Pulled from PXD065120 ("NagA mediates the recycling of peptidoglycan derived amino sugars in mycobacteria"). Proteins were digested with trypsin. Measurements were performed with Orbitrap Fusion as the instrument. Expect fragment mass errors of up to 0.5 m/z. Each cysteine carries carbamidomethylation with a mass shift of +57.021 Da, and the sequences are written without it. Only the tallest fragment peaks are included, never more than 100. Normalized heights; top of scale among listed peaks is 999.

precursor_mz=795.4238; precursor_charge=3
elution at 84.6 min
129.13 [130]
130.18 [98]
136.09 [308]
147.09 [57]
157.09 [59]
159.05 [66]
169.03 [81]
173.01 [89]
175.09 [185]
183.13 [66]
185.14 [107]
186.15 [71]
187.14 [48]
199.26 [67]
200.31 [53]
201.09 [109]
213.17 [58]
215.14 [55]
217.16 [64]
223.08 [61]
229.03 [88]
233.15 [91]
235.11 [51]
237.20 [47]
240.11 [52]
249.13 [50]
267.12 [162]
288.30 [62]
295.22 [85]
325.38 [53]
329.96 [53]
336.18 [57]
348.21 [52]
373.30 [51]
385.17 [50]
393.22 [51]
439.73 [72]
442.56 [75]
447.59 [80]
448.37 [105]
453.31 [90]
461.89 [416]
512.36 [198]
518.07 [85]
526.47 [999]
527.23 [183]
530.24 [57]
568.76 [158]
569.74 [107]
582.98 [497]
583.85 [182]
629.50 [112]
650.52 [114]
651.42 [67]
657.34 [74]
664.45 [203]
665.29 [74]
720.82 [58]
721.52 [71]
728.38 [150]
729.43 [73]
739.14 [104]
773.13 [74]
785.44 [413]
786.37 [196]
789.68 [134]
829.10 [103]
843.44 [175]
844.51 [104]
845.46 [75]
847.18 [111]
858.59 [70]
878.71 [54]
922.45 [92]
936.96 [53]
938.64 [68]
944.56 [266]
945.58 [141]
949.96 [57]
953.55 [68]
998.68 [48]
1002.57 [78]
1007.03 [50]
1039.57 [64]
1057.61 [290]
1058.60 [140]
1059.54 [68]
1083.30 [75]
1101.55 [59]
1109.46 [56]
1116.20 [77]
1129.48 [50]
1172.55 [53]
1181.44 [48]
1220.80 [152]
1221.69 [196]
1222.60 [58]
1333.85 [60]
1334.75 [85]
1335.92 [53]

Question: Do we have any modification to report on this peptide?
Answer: No, nothing to report.

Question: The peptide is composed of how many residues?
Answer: 20 residues in total.

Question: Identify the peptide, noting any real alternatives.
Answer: LRSDNAQHELYLTDVVEILR, confident

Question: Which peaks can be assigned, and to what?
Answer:
y1	175.09
y2	288.30
y3++	201.09
y4	530.24
y5	629.50
y6	728.38
y7	843.44
y8	944.56
y9	1057.61
y10	1220.80
y11	1333.85
b6	657.34
b7	785.44
b8	922.45
b8++	461.89
b9++	526.47
b10++	582.98
b11++	664.45
b12++	720.82
b14++	829.10
y1-H2O	157.09
y4-H2O	512.36
y9-H2O	1039.57
prec-H2O+++	789.68
immonium Y	136.09
y6 isotope	729.43
b7 isotope	786.37
y7 isotope	844.51
y8 isotope	945.58
y9 isotope	1058.60

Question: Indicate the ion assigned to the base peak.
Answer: m/z 526.47 represents b9++, namely the first 9 residues (LRSDNAQHE), charge 2+.

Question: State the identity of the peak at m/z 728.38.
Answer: The ion observed at m/z 728.38 is y6. It represents the last 6 residues (VVEILR), charge 1+.